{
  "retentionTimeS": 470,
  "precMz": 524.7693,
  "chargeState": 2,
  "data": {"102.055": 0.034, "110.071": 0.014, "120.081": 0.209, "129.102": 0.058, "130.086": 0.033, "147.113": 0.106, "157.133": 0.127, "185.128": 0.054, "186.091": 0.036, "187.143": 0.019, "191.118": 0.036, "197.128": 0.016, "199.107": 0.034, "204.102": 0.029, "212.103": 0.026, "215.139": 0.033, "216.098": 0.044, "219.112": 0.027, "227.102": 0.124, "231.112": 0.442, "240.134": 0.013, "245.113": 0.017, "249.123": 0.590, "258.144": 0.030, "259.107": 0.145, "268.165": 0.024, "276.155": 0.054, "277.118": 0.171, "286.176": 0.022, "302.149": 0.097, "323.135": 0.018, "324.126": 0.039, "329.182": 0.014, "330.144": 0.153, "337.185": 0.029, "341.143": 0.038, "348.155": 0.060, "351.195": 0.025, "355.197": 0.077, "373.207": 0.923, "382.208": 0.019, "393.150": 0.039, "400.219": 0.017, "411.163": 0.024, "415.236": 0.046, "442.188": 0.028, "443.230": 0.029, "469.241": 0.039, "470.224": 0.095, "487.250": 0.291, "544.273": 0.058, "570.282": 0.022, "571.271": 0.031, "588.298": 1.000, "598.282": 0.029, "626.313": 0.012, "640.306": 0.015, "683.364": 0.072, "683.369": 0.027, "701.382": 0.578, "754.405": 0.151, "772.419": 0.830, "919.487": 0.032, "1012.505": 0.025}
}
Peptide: EFALTNPEK, 0.99
Elemental formula: C47H73N11O16; Share of listed intensity explained: 86%; Cleavages seen: 8 of 8; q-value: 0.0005
Annotation:
mz,ion
588.298,y5
373.207,y3
772.419,y7
249.123,a2
701.382,y6
487.250,y4
120.081,imm F
277.118,b2
330.144,b3-H2O
754.405,y7-H2O
259.107,b2-H2O
157.133,internal AL-CO
227.102,internal PE
147.113,y1
470.224,y4-NH3
355.197,y3-H2O
348.155,b3
129.102,y1-H2O
544.273,b5-H2O
185.128,internal AL
276.155,y2
216.098,internal TN
469.241,y4-H2O
341.143,internal NPE
191.118,internal FA-CO
102.055,a1
199.107,internal PE-CO
130.086,y1-NH3
215.139,internal LT
919.487,y8
571.271,y5-NH3
258.144,y2-H2O
443.230,b4-H2O
683.369,y6-H2O
219.112,internal FA
212.103,internal NP
351.195,y6²⁺
268.165,internal ALT-H2O
570.282,y5-H2O
286.176,internal ALT
187.143,internal LT-CO
323.135,internal NPE-H2O
400.219,internal ALTN
197.128,internal LT-H2O
329.182,internal LTN

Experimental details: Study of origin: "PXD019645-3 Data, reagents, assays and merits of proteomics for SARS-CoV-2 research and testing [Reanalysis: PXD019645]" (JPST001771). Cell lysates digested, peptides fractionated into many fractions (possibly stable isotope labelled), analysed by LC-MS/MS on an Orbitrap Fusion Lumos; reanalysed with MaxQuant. The sample: material: cells. Proteolysis: trypsin. The mass spectrometer used for acquisition was Orbitrap Fusion Lumos.